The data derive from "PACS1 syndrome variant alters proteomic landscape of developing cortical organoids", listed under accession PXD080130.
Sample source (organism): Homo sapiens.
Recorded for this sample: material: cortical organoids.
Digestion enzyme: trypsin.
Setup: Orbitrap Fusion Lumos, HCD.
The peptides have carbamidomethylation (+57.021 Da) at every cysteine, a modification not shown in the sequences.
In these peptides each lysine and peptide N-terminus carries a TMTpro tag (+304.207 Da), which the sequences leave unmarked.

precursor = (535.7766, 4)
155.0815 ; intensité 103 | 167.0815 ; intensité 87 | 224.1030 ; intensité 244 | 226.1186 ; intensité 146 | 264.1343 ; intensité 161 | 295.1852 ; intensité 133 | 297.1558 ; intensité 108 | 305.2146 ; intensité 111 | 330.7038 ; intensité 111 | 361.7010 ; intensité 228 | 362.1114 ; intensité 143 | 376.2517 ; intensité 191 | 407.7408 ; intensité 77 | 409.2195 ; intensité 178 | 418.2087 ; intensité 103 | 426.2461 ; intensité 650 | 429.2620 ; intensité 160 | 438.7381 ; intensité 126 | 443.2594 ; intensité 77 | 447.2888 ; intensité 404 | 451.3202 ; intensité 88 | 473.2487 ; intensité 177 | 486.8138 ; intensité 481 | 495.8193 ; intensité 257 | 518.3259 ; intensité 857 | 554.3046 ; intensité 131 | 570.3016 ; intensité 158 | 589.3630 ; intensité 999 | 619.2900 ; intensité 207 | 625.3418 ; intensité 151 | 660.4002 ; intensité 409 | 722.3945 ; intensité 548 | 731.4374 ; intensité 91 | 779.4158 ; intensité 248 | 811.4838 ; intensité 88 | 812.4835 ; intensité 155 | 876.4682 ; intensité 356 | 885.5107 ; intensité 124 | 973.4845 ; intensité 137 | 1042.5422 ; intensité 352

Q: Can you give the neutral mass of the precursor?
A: The expression (m/z − 1.00728) × 4 evaluates to 2139.077 Da.

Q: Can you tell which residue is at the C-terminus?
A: R, that is, arginine.

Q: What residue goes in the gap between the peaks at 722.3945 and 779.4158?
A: The gap amounts to 57.0213; the matching residue is glycine (G) at residue mass 57.0215.

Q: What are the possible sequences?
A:
- AAAAAATAPPS[+79.9663]PGPAQPGPR	highly likely, 95%

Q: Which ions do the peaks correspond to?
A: y4+ at 426.2461; y5+ at 554.3046; y6+ at 625.3418; y7+ at 722.3945; y7++ at 361.7010; y8+ at 779.4158; y9+ at 876.4682; y9++ at 438.7381; y12++ at 619.2900; b1+ at 376.2517; b2+ at 447.2888; b3+ at 518.3259; b4+ at 589.3630; b5+ at 660.4002; b6+ at 731.4374; y4-NH3+ at 409.2195; y10-H3PO4++ at 473.2487; y11-H3PO4+ at 1042.5422; y12-H3PO4++ at 570.3016; b8-H2O+ at 885.5107; PG internal at 155.0815; QP internal at 226.1186; PAQ internal at 297.1558; PPS[+79.9663] internal at 362.1114; intact tag at 305.2146

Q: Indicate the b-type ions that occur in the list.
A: b1, b2, b3, b4, b5 and b6.

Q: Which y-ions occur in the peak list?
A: y4, y5, y6, y7, y8, y9 and y12.